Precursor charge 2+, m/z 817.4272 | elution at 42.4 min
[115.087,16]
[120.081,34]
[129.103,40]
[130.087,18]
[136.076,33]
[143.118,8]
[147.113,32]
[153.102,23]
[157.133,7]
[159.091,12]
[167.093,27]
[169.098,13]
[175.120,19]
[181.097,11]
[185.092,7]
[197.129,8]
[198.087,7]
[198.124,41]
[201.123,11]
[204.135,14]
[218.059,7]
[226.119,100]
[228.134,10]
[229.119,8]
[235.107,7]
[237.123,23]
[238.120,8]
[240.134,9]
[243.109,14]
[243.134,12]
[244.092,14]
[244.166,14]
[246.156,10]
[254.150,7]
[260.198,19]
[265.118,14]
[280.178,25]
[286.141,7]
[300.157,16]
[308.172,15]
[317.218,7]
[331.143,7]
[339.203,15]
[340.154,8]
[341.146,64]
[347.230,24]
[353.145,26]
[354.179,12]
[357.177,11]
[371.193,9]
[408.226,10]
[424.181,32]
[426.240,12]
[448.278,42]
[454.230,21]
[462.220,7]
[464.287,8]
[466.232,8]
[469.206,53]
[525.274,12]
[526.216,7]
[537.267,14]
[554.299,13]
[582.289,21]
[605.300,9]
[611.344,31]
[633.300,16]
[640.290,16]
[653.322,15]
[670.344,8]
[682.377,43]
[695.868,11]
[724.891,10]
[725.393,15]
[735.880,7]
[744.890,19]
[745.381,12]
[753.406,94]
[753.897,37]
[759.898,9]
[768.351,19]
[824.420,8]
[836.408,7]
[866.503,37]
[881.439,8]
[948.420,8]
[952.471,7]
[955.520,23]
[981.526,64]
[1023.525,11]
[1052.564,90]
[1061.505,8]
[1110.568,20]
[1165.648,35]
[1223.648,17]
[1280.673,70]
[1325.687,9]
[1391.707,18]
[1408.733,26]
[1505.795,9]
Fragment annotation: b2 at 226.119, y7 at 753.406, y10 at 1052.564, y12 at 1280.673, int PQD at 341.146, y9 at 981.526, b4 at 469.206, y6 at 682.377, y4 at 448.278, a2 at 198.124, y1-H2O at 129.103, y8 at 866.503, y11 at 1165.648, imm Y at 136.076, y1 at 147.113, y5 at 611.344, y13 at 1408.733, y3 at 347.230, int YT-CO at 237.123, int PQDL at 454.230, b5 at 582.289, y2 at 260.198, b7 at 768.351, y14-NH3^2+ at 744.890, y13-NH3 at 1391.707, y1-NH3 at 130.087, int PQDLAD at 640.290, int DLA at 300.157, b6 at 653.322, int YT at 265.118, int QD at 244.092, a5 at 554.299, b3 at 354.179, y13-H2O^2+ at 695.868, b10 at 1023.525, int QDL at 357.177, int SL at 201.123, y14 at 1505.795, int ADLA at 371.193, b8 at 881.439, int DL at 229.119, int AY at 235.107, b9 at 952.471
Assignment: [+57.0215]-APQDLADLAAYTSLK (75%)
Precursor neutral mass: 1632.840 Da

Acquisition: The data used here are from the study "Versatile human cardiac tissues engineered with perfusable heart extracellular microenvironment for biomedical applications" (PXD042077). The sample was obtained from Sus scrofa domesticus. Recorded for this sample: material: decellularized heart extracellular matrix hydrogel. Digest: trypsin. Mass spectrometer Q Exactive HF, fragmentation HCD.